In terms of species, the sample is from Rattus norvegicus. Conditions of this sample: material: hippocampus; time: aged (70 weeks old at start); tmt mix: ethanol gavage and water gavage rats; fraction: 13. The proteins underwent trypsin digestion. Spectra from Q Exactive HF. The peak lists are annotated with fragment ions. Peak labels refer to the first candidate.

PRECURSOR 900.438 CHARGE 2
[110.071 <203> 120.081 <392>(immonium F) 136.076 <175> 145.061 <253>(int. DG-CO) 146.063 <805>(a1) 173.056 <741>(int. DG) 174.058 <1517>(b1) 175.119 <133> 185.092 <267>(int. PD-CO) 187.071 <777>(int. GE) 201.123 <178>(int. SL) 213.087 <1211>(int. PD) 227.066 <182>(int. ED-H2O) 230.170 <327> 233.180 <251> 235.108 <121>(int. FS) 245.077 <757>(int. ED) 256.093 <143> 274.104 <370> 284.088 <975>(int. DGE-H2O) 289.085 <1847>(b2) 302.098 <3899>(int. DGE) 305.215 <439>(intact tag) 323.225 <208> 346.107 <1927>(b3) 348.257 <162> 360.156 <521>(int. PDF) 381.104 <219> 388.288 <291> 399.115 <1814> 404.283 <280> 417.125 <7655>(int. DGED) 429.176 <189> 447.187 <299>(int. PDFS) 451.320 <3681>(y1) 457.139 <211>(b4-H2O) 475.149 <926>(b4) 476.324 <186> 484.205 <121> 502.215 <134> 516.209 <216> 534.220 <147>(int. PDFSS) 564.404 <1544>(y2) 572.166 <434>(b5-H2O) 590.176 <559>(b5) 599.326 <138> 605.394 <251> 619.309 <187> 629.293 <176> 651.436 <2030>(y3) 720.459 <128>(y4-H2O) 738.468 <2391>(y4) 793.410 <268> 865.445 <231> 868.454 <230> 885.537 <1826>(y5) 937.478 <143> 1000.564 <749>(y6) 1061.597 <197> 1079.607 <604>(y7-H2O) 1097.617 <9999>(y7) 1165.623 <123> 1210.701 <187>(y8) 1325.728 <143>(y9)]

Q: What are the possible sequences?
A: (ac)-MDGEDIPDFSSLK(tmtpro)
Certainty: 99%
Alternatives: none in contention

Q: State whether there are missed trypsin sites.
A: It has none.

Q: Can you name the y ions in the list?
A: y1, y2, y3, y4, y5, y6, y7, y8 and y9.

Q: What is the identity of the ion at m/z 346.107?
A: The peak at m/z 346.107 comes from b3, that is, the first 3 residues (MDG), charge 1+.